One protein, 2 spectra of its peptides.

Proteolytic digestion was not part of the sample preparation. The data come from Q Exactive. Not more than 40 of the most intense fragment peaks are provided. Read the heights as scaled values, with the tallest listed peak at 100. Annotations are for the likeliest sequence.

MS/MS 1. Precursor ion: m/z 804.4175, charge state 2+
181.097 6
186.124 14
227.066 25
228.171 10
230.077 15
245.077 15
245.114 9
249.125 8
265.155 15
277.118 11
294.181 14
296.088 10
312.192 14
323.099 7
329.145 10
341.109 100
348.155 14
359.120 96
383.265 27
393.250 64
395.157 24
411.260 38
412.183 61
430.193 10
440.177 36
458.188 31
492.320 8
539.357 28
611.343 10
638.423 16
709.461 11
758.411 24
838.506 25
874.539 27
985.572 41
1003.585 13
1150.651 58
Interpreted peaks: b2-H2O (227.066), internal VK (228.171), internal DN (230.077), b2 (245.077), internal FE-CO (249.125), y2 (265.155), internal FE (277.118), internal PTL-H2O (294.181), internal PTL (312.192), internal DNV (329.145), b3-H2O (341.109), internal FEA (348.155), b3 (359.120), y3 (393.250), internal PTLV (411.260), a4 (430.193), b4-H2O (440.177), b4 (458.188), y4 (492.320), internal PTLVK (539.357), internal PTLVKV (638.423), y8 (874.539), y9-H2O (985.572), y9 (1003.585), y10 (1150.651)
Likeliest peptide: EDNVFEAPTLVKVF (prob. 0.99)

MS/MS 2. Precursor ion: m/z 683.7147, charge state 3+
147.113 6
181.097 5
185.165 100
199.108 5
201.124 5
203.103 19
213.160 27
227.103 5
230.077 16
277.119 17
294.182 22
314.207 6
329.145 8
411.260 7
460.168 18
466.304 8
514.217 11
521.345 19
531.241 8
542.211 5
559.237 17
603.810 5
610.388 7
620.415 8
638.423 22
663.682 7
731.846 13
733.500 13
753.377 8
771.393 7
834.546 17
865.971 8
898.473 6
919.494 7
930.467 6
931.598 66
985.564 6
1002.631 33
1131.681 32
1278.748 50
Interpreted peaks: y1 (147.113), internal PT-H2O (181.097), a2 (185.165), internal PT (199.108), internal VT (201.124), b2 (213.160), internal DN (230.077), internal FE (277.119), y2 (294.182), b3 (314.207), internal DNV (329.145), internal PTLV (411.260), internal TEDN (460.168), y8^2 (466.304), y4 (521.345), y5 (620.415), internal PTLVKV (638.423), y6 (733.500), b7-H2O (753.377), b7 (771.393), y7 (834.546), y8 (931.598), y9 (1002.631), y10 (1131.681), y11 (1278.748)
Likeliest peptide: LVTEDNVFEAPTLVKVFK (prob. 0.99)

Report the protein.
CD166 antigen (Alcam, Q61490, Mus musculus).

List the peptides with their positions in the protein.
LVTEDNVFEAPTLVKVFK (115-132), EDNVFEAPTLVKVF (118-131).

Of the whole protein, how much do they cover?
18/583 residues (3%).